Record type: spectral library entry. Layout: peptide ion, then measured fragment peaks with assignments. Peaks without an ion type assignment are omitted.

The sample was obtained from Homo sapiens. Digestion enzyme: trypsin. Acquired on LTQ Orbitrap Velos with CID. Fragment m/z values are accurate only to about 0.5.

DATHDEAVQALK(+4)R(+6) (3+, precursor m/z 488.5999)
393.0:49 "y10+++"
420.5:44 "b8++"
426.4:94 "y3"
497.3:36 "y4"
520.4:64 "y9++"
589.0:100 "y10++"
608.4:34 "y5-NH3"
625.4:76 "y5"
639.5:53 "y11++"
669.1:29 "b6"
740.3:48 "b7"
839.3:32 "b8"
Confidence: near certain